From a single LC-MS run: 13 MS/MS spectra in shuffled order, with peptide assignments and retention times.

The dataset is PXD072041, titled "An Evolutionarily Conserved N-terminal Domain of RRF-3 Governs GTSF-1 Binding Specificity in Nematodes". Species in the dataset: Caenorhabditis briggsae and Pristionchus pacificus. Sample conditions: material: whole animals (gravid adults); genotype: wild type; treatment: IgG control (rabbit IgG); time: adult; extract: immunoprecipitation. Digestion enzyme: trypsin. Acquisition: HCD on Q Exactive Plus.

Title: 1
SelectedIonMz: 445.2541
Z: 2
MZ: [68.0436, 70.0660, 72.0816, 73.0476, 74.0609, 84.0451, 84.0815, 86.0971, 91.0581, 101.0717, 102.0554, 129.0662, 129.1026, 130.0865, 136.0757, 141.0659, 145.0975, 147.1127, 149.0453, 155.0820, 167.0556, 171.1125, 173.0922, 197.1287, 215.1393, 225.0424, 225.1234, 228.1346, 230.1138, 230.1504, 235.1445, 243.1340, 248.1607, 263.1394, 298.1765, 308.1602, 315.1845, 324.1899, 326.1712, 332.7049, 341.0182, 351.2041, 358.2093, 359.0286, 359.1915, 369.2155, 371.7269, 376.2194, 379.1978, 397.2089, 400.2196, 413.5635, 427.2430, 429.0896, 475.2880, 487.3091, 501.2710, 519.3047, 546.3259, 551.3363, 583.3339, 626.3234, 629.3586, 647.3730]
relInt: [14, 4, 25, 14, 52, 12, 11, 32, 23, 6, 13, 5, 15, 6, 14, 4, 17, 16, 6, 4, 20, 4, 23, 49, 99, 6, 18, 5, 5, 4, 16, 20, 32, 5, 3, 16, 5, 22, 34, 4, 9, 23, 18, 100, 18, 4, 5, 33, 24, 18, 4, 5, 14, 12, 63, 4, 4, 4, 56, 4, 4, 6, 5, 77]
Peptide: ELTAVQTK
Match confidence: almost certain
Marked peaks: imm V 72.0816, imm T 74.0609, imm E-H2O 84.0451, imm K-NH3 84.0815, imm L/I 86.0971, imm Q 101.0717, a1+ 102.0554, y1-H2O+ 129.1026, y1-NH3+ 130.0865, TA-CO internal 145.0975, y1+ 147.1127, TA-H2O internal 155.0820, AV internal 171.1125, TA internal 173.0922, a2+ 215.1393, b2-H2O+ 225.1234, VQ internal 228.1346, QT internal 230.1138, y2-H2O+ 230.1504, b2+ 243.1340, y2+ 248.1607, y6-H2O++ 315.1845, y6++ 324.1899, b3-H2O+ 326.1712, y3-H2O+ 358.2093, y3-NH3+ 359.1915, y7-H2O++ 371.7269, y3+ 376.2194, b4-H2O+ 397.2089, TAVQ internal 400.2196, y4+ 475.2880, y5+ 546.3259, y6-H2O+ 629.3586, y6+ 647.3730
Eluted at 27.5 min

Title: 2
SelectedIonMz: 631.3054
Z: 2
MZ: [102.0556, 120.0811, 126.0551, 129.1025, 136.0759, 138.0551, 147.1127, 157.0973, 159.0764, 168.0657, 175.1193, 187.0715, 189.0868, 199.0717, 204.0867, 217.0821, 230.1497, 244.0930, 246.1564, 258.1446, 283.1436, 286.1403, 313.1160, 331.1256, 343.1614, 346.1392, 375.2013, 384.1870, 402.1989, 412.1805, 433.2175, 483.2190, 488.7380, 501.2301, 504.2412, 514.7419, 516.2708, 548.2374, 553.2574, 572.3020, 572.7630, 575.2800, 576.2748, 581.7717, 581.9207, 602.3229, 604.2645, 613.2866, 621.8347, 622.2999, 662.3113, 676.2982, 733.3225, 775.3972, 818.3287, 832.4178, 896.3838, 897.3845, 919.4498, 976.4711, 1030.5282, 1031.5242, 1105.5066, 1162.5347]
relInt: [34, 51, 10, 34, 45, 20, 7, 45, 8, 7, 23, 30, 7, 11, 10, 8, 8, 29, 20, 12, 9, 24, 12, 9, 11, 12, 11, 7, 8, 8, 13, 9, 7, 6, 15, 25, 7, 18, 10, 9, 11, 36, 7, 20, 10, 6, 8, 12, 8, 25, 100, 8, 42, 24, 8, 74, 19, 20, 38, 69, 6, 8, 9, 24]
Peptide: VGEGSGLSAEEAR
Match confidence: almost certain
Marked peaks: imm E 102.0556, a2+ 129.1025, b2+ 157.0973, SA internal 159.0764, y1+ 175.1193, GE internal 187.0715, GEG internal 244.0930, y2+ 246.1564, a3+ 258.1446, b3+ 286.1403, GEGS internal 331.1256, b4+ 343.1614, y3+ 375.2013, b5-H2O+ 412.1805, y10++ 488.7380, y4+ 504.2412, y11++ 553.2574, y12-H2O++ 572.7630, y5+ 575.2800, y12++ 581.7717, parent-H2O++ 622.2999, y6+ 662.3113, y7+ 775.3972, y8+ 832.4178, y9+ 919.4498, y10+ 976.4711, y11+ 1105.5066, y12+ 1162.5347
Eluted at 36.0 min

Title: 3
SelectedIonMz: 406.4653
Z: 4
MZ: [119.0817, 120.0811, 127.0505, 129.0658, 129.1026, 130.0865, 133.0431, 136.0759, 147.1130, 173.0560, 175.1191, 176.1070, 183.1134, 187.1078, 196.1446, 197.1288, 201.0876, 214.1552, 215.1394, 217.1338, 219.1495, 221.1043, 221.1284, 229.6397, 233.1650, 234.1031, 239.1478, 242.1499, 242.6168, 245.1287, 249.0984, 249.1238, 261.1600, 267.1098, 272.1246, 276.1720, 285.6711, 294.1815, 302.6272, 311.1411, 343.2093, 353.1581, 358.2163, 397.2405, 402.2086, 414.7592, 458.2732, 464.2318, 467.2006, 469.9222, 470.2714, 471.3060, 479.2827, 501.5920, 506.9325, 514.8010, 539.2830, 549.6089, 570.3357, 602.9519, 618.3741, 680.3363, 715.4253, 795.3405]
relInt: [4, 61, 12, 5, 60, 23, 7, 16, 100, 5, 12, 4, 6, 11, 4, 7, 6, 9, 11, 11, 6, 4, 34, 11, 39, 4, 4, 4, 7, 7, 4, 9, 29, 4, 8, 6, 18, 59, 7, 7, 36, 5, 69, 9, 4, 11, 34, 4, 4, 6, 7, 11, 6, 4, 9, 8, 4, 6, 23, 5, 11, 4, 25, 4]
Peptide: SQHNQAEIPFKPAR
Match confidence: almost certain
Marked peaks: imm F 120.0811, y1+ 175.1191, b4++ 234.1031, y6+++ 239.1478, y3+ 343.2093, b3+ 353.1581, y6++ 358.2163, parent-NH3++++ 402.2086, y7++ 414.7592, b4+ 467.2006, y12+++ 469.9222, y8-H2O++ 470.2714, y4+ 471.3060, y8++ 479.2827, y9++ 514.8010, y5+ 618.3741, b12-H2O++ 680.3363, y6+ 715.4253, b7+ 795.3405
Eluted at 40.2 min

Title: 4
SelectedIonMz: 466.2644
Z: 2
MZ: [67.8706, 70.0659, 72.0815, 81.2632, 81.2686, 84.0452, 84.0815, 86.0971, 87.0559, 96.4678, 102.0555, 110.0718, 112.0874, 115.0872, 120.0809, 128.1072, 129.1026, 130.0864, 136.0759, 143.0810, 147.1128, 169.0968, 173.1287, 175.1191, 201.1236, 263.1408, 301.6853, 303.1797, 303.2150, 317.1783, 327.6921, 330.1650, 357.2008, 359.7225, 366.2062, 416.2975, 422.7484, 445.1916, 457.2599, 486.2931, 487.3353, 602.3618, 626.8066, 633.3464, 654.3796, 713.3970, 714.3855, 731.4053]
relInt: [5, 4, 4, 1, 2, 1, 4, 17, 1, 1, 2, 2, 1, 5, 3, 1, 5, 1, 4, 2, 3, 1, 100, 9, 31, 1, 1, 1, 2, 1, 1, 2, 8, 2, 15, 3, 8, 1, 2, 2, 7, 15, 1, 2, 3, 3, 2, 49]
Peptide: SIEDALKR
Match confidence: almost certain
Marked peaks: imm E-H2O 84.0452, imm K-NH3 84.0815, imm L/I 86.0971, imm E 102.0555, imm R-NH3 112.0874, a2+ 173.1287, y1+ 175.1191, b2+ 201.1236, y5++ 301.6853, y2+ 303.2150, b3+ 330.1650, y6-H2O++ 357.2008, y6++ 366.2062, y3+ 416.2975, y7++ 422.7484, b4+ 445.1916, parent-H2O++ 457.2599, y4+ 487.3353, y5+ 602.3618, y6-H2O+ 713.3970, y6-NH3+ 714.3855, y6+ 731.4053
Eluted at 42.3 min

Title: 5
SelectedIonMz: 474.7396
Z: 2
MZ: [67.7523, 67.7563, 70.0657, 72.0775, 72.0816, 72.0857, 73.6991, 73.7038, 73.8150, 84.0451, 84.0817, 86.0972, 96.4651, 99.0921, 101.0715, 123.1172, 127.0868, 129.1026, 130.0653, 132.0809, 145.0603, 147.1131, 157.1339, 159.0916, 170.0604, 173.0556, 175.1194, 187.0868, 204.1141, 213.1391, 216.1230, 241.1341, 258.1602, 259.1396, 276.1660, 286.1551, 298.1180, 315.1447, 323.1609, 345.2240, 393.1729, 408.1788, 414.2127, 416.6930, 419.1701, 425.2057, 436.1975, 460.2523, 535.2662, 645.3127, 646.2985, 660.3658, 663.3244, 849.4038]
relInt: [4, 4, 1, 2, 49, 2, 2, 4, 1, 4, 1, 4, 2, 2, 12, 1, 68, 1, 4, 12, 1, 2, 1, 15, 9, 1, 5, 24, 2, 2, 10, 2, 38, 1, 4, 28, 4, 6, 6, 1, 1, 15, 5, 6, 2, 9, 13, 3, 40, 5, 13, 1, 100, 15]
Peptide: VWQVC[Carbamidomethyl]TR
Match confidence: almost certain
Marked peaks: imm V 72.0816, imm Q-NH3 84.0451, imm Q 101.0715, imm W 159.0916, y1+ 175.1194, a2+ 258.1602, y2-NH3+ 259.1396, y2+ 276.1660, b2+ 286.1551, WQ internal 315.1447, y5-H2O++ 323.1609, b3+ 414.2127, y6-NH3++ 416.6930, y3-NH3+ 419.1701, y6++ 425.2057, y3+ 436.1975, y4+ 535.2662, y5-H2O+ 645.3127, y5-NH3+ 646.2985, y5+ 663.3244, y6+ 849.4038
Eluted at 45.3 min

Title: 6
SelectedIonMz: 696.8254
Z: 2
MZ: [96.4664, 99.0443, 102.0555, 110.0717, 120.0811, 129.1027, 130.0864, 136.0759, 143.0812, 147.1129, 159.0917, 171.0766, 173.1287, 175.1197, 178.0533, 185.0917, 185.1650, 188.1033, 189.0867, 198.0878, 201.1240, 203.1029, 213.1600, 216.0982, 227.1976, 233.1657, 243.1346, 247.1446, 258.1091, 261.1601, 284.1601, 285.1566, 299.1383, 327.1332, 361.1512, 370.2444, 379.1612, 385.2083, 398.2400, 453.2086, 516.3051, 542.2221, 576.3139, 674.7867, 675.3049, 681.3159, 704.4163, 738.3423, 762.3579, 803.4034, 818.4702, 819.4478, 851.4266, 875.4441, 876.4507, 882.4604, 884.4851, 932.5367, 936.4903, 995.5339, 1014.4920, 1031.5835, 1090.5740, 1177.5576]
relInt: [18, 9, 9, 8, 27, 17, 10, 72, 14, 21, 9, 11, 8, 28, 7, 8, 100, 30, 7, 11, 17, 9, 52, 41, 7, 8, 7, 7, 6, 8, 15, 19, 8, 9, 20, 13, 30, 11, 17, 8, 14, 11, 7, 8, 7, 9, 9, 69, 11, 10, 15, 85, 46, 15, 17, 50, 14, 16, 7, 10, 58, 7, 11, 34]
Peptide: NTYYIGEVYDR
Match confidence: almost certain
Marked peaks: imm E 102.0555, imm Y 136.0759, y1+ 175.1197, a2+ 188.1033, b2-H2O+ 198.0878, b2+ 216.0982, b3-H2O+ 361.1512, b3+ 379.1612, y3+ 453.2086, b4+ 542.2221, y5+ 681.3159, y6+ 738.3423, y7+ 851.4266, y8+ 1014.4920, y9+ 1177.5576
Eluted at 68.8 min

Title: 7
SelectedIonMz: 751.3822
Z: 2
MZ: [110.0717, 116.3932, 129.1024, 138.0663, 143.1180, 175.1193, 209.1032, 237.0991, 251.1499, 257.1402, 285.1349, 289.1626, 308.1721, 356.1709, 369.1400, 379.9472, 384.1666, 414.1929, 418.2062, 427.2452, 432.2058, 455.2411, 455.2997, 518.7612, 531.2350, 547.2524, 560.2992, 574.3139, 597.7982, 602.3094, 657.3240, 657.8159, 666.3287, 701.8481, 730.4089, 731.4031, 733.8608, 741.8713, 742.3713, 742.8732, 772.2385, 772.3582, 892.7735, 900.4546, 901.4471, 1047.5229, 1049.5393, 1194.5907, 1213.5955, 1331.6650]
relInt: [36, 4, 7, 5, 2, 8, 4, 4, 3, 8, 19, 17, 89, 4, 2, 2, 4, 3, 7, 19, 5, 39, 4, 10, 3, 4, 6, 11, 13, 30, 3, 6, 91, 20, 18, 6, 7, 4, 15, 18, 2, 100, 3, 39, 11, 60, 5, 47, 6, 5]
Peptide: VAHFFKPQEENR
Match confidence: almost certain
Marked peaks: imm H 110.0717, a2+ 143.1180, y1+ 175.1193, AH internal 209.1032, HF-CO internal 257.1402, HF internal 285.1349, y2+ 289.1626, b3+ 308.1721, AHF internal 356.1709, y3+ 418.2062, a4+ 427.2452, HFF internal 432.2058, b4+ 455.2411, y4+ 547.2524, HFFK internal 560.2992, a5+ 574.3139, y9++ 597.7982, b5+ 602.3094, y10-H2O++ 657.3240, y10-NH3++ 657.8159, y10++ 666.3287, y11++ 701.8481, b6+ 730.4089, parent-H2O++ 742.3713, parent-NH3++ 742.8732, y6+ 772.3582, y7+ 900.4546, y8+ 1047.5229, y9+ 1194.5907, b10+ 1213.5955
Eluted at 33.6 min

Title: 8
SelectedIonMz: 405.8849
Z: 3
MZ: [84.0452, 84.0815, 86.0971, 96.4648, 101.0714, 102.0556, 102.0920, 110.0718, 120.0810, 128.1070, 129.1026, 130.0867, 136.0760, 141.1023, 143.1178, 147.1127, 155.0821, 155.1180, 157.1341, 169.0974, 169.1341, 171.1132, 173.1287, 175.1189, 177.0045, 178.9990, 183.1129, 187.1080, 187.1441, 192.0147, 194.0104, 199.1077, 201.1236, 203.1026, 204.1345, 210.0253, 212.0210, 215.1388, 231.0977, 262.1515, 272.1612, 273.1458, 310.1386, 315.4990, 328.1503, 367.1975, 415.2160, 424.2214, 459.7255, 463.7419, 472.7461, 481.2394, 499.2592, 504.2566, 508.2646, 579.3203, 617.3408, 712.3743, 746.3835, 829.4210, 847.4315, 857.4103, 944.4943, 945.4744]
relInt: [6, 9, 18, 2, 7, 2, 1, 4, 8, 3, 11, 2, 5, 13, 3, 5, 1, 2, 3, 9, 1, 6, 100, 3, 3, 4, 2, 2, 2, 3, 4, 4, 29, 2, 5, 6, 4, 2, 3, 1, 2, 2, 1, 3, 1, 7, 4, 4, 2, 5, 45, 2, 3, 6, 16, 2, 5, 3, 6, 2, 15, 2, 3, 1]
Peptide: TVAPTELHYGK
Match confidence: almost certain
Marked peaks: imm E-H2O 84.0452, imm K-NH3 84.0815, imm L/I 86.0971, imm E 102.0556, imm H 110.0718, y1-H2O+ 129.1026, y1-NH3+ 130.0867, imm Y 136.0760, AP-CO internal 141.1023, VA-CO internal 143.1178, y1+ 147.1127, AP internal 169.0974, VA internal 171.1132, a2+ 173.1287, b2-H2O+ 183.1129, y2-NH3+ 187.1080, PT internal 199.1077, b2+ 201.1236, TE-CO internal 203.1026, y2+ 204.1345, TE internal 231.0977, b3+ 272.1612, PTE-H2O internal 310.1386, y8+++ 315.4990, PTE internal 328.1503, y3+ 367.1975, y7-H2O++ 415.2160, y7++ 424.2214, y8-H2O++ 463.7419, y8++ 472.7461, TELH internal 481.2394, y9-H2O++ 499.2592, y4+ 504.2566, y9++ 508.2646, y5+ 617.3408, y6+ 746.3835, y7-H2O+ 829.4210, y7+ 847.4315
Eluted at 42.9 min

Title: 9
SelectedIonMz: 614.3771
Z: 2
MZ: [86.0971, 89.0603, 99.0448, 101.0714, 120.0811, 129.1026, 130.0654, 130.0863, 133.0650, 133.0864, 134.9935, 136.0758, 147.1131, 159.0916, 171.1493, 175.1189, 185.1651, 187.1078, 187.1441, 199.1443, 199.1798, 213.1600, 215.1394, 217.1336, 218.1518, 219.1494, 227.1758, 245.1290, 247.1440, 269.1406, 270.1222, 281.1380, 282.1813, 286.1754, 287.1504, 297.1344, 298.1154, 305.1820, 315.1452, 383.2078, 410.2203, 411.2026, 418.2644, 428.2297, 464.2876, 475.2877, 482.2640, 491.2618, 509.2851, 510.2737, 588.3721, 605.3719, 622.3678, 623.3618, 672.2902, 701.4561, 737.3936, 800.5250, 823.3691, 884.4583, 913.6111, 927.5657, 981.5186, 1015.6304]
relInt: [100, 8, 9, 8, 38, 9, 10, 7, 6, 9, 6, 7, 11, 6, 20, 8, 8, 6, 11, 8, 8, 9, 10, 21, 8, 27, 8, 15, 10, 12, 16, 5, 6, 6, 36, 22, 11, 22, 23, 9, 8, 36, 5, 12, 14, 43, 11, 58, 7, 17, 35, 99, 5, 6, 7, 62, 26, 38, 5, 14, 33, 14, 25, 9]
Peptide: QWLVLIGISAK
Match confidence: almost certain
Marked peaks: imm L/I 86.0971, a1+ 101.0714, y1-H2O+ 129.1026, y1-NH3+ 130.0863, y1+ 147.1131, imm W 159.0916, LV-CO internal 185.1651, LI-CO internal 199.1798, LV internal 213.1600, y2+ 218.1518, LI internal 227.1758, y6-NH3++ 286.1754, a2+ 287.1504, b2-H2O+ 297.1344, b2-NH3+ 298.1154, y3+ 305.1820, b2+ 315.1452, b3-H2O+ 410.2203, b3-NH3+ 411.2026, y4+ 418.2644, b3+ 428.2297, y5+ 475.2877, b4-H2O+ 509.2851, b4-NH3+ 510.2737, y6+ 588.3721, parent-H2O++ 605.3719, b5-H2O+ 622.3678, b5-NH3+ 623.3618, y7+ 701.4561, y8+ 800.5250, y9+ 913.6111
Eluted at 89.0 min

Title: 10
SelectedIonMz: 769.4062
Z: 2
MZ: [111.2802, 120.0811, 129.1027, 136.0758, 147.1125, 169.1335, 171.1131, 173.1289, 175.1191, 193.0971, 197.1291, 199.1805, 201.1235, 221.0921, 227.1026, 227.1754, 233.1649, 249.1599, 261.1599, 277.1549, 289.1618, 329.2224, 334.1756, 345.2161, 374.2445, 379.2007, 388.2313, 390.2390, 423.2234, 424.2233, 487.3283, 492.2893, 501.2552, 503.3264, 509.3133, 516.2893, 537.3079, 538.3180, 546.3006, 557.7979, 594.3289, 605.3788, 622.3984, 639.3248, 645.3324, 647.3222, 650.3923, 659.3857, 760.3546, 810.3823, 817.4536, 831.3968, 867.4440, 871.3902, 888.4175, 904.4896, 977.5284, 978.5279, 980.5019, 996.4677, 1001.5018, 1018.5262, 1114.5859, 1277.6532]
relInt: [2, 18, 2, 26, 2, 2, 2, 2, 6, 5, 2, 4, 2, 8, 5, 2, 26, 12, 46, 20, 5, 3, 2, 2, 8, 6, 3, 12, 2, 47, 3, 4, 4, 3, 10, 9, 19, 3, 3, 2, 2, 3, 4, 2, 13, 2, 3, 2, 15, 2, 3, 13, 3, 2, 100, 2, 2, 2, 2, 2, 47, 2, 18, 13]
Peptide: FLYLLGADEGAVNR
Match confidence: almost certain
Marked peaks: imm F 120.0811, imm Y 136.0758, LG internal 171.1131, y1+ 175.1191, LL-CO internal 199.1805, LL internal 227.1754, a2+ 233.1649, LY-CO internal 249.1599, b2+ 261.1599, LY internal 277.1549, y2+ 289.1618, y3+ 388.2313, LYL internal 390.2390, b3+ 424.2233, y10++ 501.2552, LYLL internal 503.3264, a4+ 509.3133, y5+ 516.2893, b4+ 537.3079, y11++ 557.7979, a5+ 622.3984, y12++ 639.3248, y6+ 645.3324, b5+ 650.3923, y7+ 760.3546, y8+ 831.3968, y9-NH3+ 871.3902, y9+ 888.4175, y10+ 1001.5018, y11+ 1114.5859, y12+ 1277.6532
Eluted at 84.3 min

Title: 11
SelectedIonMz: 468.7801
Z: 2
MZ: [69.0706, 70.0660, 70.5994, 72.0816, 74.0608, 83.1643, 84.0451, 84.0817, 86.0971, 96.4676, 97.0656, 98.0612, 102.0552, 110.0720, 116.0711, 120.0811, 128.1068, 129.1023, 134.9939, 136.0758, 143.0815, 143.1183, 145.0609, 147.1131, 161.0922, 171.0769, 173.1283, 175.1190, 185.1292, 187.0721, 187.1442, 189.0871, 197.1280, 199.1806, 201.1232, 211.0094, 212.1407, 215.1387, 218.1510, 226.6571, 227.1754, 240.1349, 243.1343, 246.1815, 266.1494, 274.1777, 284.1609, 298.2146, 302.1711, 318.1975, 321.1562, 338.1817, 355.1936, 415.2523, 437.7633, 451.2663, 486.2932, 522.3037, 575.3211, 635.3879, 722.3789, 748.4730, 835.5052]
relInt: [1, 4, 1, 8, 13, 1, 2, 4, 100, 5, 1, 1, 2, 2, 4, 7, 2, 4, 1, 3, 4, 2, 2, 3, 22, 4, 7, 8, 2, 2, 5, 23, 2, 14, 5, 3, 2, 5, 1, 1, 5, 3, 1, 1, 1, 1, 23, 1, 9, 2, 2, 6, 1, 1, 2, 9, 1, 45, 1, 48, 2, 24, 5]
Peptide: TSIIALYR
Match confidence: almost certain
Marked peaks: a1+ 74.0608, imm L/I 86.0971, imm Y 136.0758, a2+ 161.0922, b2-H2O+ 171.0769, SI-CO internal 173.1283, y1+ 175.1190, IA internal 185.1292, b2+ 189.0871, II-CO internal 199.1806, SI internal 201.1232, II internal 227.1754, a3+ 274.1777, b3-H2O+ 284.1609, IIA internal 298.2146, b3+ 302.1711, y5++ 318.1975, y2-NH3+ 321.1562, y2+ 338.1817, b4+ 415.2523, y3+ 451.2663, b5+ 486.2932, y4+ 522.3037, y5+ 635.3879, y6+ 748.4730, y7+ 835.5052
Eluted at 72.2 min

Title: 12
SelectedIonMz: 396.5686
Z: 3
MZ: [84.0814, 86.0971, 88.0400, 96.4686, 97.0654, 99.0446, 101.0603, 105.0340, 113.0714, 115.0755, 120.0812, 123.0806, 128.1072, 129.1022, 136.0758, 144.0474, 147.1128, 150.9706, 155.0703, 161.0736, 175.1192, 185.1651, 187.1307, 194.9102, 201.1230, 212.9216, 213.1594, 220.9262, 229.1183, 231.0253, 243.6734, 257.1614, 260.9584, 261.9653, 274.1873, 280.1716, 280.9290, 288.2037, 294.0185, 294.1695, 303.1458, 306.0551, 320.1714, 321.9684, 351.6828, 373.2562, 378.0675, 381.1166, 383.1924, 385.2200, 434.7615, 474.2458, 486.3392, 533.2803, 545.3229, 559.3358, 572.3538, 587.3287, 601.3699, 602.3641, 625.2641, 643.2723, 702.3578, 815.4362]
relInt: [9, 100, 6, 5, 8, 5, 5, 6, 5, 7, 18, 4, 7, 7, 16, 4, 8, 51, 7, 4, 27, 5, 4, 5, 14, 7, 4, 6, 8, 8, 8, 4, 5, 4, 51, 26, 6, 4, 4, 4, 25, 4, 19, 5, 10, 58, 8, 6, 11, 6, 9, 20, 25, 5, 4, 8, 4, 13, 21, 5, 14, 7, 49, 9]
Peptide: YRPGLDLVVR
Match confidence: almost certain
Marked peaks: imm L/I 86.0971, imm D 88.0400, imm Y 136.0758, y1+ 175.1192, LV-CO internal 185.1651, y3++ 187.1307, LD-CO internal 201.1230, LV internal 213.1594, LD internal 229.1183, y4++ 243.6734, y2-NH3+ 257.1614, y2+ 274.1873, b5++ 294.1695, b2-NH3+ 303.1458, b2+ 320.1714, b6++ 351.6828, y3+ 373.2562, PGLD internal 383.1924, y8++ 434.7615, b4+ 474.2458, y4+ 486.3392, a5+ 559.3358, b5+ 587.3287, y5+ 601.3699, b6+ 702.3578, b7+ 815.4362
Eluted at 65.5 min

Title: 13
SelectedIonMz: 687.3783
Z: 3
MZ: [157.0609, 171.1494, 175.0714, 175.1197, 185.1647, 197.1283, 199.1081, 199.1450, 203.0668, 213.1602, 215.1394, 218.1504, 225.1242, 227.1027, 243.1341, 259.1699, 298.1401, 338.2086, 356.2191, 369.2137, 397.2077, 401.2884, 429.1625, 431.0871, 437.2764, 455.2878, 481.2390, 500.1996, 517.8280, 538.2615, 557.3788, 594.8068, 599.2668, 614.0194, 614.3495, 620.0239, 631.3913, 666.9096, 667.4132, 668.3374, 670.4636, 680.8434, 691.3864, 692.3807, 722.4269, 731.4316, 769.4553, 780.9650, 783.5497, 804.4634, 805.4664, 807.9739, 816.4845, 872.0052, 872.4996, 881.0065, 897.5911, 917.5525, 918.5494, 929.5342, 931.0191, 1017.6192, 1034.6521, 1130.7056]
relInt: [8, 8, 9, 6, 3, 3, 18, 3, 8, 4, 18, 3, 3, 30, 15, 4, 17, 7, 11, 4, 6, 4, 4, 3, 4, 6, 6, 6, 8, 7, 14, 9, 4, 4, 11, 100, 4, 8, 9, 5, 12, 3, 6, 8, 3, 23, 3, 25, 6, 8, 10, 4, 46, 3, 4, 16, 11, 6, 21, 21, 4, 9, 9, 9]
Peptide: SDPEAVEANLHNLIGVLIR
Match confidence: almost certain
Marked peaks: a2+ 175.0714, y1+ 175.1197, VL-CO internal 185.1647, PE-CO internal 199.1081, b2+ 203.0668, VL internal 213.1602, PE internal 227.1027, PEA internal 298.1401, PEAV internal 397.2077, y3+ 401.2884, b4+ 429.1625, b5+ 500.1996, y9++ 517.8280, y5+ 557.3788, b6+ 599.2668, y17+++ 620.0239, y11++ 631.3913, y12++ 666.9096, y12++ isotope 667.4132, y6+ 670.4636, y13-H2O++ 722.4269, y13++ 731.4316, y14++ 780.9650, y7+ 783.5497, y15-NH3++ 807.9739, y15++ 816.4845, y16-H2O++ 872.0052, y16-NH3++ 872.4996, y16++ 881.0065, y8+ 897.5911, y17++ 929.5342, y9-NH3+ 1017.6192, y9+ 1034.6521, y10-NH3+ 1130.7056
Eluted at 93.3 min